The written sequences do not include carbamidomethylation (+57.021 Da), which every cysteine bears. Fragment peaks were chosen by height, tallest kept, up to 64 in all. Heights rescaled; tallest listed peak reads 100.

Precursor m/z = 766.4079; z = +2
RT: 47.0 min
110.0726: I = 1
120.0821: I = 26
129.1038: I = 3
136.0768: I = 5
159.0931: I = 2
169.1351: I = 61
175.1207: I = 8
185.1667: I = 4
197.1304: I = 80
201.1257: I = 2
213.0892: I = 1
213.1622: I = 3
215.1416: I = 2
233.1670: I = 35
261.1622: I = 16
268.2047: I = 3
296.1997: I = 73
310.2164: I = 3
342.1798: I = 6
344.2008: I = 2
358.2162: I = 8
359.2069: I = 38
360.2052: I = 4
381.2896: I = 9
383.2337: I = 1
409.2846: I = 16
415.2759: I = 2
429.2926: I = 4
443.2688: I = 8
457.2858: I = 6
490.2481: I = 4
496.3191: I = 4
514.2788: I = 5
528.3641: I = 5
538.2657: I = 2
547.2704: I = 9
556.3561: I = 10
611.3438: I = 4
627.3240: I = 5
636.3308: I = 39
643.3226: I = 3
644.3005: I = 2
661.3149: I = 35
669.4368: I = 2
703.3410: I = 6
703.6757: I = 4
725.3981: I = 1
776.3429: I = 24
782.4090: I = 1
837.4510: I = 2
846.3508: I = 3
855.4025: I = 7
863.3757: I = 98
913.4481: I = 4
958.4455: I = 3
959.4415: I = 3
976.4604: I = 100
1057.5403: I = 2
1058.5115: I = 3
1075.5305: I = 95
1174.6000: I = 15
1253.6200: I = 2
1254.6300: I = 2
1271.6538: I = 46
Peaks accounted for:
976.4604: y9
863.3757: y8
1075.5305: y10
197.1304: int PV
296.1997: int PVV
169.1351: int PV-28
1271.6538: y12
636.3308: y12^2
359.2069: y3
661.3149: y6
233.1670: a2
120.0821: imm F
776.3429: y7
409.2846: int LPVV
261.1622: b2
1174.6000: y11
556.3561: b5
547.2704: y5
358.2162: b3
175.1207: y1
342.1798: y3-17
457.2858: b4
627.3240: y12-18^2
185.1667: int VI-28
490.2481: y4
496.3191: int PVVIS
611.3438: int PVVISD
429.2926: a4
310.2164: int LPV
959.4415: y9-17
1058.5115: y10-17
846.3508: y8-17
213.1622: int VI
958.4455: y9-18
669.4368: b6
538.2657: y10^2
1254.6300: y12-17
201.1257: int IS
Best match: FLPVVISDNGMPSR
Confidence: high, 99%
PTMs: none
Error: +9.7 ppm
Share of listed intensity explained: 91%
Species: Homo sapiens
Neutral mass: 1530.801 Da
Order taken from the database: F1-L2, P12-S13

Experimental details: The sample derives from Homo sapiens. Fragmentation: HCD.